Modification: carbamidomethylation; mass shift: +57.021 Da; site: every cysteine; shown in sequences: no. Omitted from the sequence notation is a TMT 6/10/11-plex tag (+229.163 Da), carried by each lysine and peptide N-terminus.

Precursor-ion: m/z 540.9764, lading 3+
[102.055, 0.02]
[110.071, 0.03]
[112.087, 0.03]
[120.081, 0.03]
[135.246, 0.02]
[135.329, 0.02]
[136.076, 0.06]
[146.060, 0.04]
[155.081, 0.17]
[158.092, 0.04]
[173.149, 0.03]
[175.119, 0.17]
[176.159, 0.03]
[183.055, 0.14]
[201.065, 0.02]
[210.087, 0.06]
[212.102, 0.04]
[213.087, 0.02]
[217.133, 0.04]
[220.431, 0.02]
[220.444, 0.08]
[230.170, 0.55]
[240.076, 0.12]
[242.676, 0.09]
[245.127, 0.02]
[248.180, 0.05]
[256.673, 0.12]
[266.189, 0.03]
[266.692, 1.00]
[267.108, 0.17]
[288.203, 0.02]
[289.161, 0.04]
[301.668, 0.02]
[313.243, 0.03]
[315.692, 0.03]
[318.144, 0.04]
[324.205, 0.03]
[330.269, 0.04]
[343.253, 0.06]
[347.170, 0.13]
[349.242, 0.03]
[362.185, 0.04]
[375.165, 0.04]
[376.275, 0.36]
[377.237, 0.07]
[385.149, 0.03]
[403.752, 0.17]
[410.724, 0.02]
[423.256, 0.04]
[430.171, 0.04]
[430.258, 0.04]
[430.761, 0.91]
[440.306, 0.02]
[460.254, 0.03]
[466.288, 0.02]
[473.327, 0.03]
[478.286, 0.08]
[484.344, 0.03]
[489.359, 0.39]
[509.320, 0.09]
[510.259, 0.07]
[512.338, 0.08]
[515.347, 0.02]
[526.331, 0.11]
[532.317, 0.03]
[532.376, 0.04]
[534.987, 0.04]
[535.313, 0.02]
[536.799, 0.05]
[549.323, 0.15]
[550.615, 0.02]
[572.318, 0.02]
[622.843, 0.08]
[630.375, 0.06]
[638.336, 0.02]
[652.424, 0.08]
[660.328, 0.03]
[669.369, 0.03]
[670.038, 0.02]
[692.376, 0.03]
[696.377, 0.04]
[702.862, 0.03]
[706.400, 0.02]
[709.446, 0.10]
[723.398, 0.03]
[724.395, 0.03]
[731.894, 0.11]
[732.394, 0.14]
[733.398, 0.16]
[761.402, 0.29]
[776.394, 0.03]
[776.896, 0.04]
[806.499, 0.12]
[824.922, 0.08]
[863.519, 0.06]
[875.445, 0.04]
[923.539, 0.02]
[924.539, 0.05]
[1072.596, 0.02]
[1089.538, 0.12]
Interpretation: FTAPDGGVDKR
Confidence in the match: confident, 99%
Modifications: only the fixed ones
Monoisotopic mass: 1619.9037 Da
Mass error: +2.3 ppm
Protein match: Dephospho-CoA kinase (coaE, A0ABX6NB21)
Position in protein: 400-410
Protein's organism: Oceanidesulfovibrio marinus
Precursor neutral mass: 1619.907 Da
Residues whose order the peaks leave open: P4-D5
Assigned peaks:
| m/z | ion |
|---|---|
| 112.087 | imm R-NH3 |
| 120.081 | imm F |
| 158.092 | y1-NH3+ |
| 175.119 | y1+ |
| 230.170 | cleaved tag |
| 266.692 | y2++ |
| 315.692 | y3-NH3++ |
| 324.205 | y3++ |
| 349.242 | a1+ |
| 377.237 | b1+ |
| 430.761 | y6++ |
| 478.286 | b2+ |
| 515.347 | y2-NH3+ |
| 532.376 | y2+ |
| 536.799 | y8++ |
| 549.323 | b3+ |
| 572.318 | y9++ |
| 622.843 | y10++ |
| 630.375 | y3-NH3+ |
| 761.402 | b5+ |
| 875.445 | b7+ |
| 1072.596 | y8+ |
| 1089.538 | b9+ |

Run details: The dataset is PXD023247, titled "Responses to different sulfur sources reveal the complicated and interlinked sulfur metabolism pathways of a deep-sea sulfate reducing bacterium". Sample origin: Oceanidesulfovibrio marinus. The peptides come from proteins digested with trypsin. The fragmentation method was HCD, and the measurements were made on Q Exactive Plus.